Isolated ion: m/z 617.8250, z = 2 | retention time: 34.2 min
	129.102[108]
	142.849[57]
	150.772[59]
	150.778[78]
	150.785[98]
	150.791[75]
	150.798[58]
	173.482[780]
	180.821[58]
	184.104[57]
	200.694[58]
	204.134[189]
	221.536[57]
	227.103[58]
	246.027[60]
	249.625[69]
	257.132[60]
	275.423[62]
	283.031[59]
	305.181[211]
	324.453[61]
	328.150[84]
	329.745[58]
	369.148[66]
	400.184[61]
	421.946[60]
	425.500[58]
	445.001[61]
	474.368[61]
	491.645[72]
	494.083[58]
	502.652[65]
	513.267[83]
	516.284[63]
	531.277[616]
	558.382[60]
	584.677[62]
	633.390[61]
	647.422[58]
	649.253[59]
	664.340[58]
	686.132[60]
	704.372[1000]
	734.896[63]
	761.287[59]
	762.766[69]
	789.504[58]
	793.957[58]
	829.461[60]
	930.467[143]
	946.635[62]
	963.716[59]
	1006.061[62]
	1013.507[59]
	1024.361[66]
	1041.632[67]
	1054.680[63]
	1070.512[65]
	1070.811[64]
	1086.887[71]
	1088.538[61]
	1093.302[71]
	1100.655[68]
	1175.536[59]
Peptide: RAVYVDPETGK (confidence 0.90)
Formula: C54H87N15O18
Precursor error: +0.1 ppm
Intensity explained: 38%
Backbone bonds with an ion: 4 of 10
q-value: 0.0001
Precursor neutral mass: 1233.635 Da
Fragment ions: 704.372: b6, 531.277: y5, 305.181: y3, 204.134: y2, 930.467: b8, 129.102: y1-H2O, 328.150: internal PET, 513.267: y5-H2O, 1088.538: b10, 1013.507: b9-H2O

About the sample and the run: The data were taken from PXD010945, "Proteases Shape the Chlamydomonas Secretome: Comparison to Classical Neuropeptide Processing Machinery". Biological source: Chlamydomonas reinhardtii. Recorded for this sample: material: soluble secretome of mating gametes; extract: SDS-PAGE gel slice, tryptic digest. Digestion of the proteins employed trypsin. Note that the data were acquired on Orbitrap Fusion with HCD fragmentation.